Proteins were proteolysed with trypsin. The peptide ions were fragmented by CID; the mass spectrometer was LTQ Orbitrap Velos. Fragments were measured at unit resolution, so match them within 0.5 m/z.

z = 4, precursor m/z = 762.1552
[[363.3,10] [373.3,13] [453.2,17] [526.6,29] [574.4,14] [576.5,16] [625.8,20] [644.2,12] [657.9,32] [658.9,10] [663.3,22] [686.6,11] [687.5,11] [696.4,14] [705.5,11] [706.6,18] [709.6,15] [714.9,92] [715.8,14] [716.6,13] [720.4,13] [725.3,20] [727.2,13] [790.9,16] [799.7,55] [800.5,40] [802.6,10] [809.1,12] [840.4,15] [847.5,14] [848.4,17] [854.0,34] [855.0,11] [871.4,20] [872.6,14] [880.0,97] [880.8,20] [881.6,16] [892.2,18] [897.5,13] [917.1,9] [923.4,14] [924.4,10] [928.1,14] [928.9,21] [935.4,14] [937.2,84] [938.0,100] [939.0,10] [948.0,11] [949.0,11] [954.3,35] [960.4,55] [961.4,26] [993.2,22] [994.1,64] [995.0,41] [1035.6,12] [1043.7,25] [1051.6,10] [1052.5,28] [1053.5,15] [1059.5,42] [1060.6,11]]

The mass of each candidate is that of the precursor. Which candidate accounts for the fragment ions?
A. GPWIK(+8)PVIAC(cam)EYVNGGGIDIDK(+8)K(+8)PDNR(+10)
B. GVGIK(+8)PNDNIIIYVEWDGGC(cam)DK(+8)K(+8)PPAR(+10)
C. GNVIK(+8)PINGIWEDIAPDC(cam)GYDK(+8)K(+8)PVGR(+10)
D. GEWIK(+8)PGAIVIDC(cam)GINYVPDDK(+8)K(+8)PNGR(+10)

Option D: GEWIK(+8)PGAIVIDC(cam)GINYVPDDK(+8)K(+8)PNGR(+10). In terms of matched b and y ions, the counts are 6 for A, 3 for B, 6 for C and 29 for D.

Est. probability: 0.99
Annotated peaks:
- 363.3: y6^2
- 453.2: y4
- 657.9: y11^2
- 714.9: y12^2
- 725.3: y6
- 799.7: y14^2
- 840.4: y7
- 854.0: y23^3
- 880.0: y15^2
- 937.2: y16^2
- 960.4: b9
- 961.4: b9 isotope
- 994.1: y17^2
- 1043.7: y18^2
- 1052.5: y9
- 1053.5: y9 isotope
- 1059.5: b10
- 1060.6: b10 isotope